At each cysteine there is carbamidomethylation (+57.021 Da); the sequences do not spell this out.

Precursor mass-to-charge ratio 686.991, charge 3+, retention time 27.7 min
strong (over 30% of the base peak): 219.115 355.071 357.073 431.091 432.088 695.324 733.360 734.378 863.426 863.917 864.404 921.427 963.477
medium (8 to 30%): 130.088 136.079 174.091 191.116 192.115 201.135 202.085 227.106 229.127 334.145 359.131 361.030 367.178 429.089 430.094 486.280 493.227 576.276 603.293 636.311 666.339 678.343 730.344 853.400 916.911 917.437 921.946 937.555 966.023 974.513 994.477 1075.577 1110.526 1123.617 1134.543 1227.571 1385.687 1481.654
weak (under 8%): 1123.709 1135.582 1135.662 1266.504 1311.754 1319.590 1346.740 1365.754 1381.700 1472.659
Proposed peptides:
* AFDPENFKFETPQFDAR 90%
Molecular formula: C95H131N23O29 | Calculated mass: 2057.9483 Da | Matched intensity: 22% | Bonds covered: 7 of 16 | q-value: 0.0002 | Observed mass: 2057.951 Da | Stretches of unproven order: P4-N6, F7-K8, F9-T11, Q13-R17
Matched peaks:
191.116 a2
219.115 b2
229.127 y2-NH3
334.145 b3
367.178 y6 2+
636.311 y5
733.360 y6
863.426 y14 2+
994.477 y16 2+
1110.526 y9
1385.687 y11

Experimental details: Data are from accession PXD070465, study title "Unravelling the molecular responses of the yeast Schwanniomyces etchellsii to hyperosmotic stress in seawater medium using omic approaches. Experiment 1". Sample details: organism: Schwanniomyces etchellsii; strain: CECT 11406; material: yeast cells. Protein digestion was performed with trypsin. MS instrument: TripleTOF 6600+.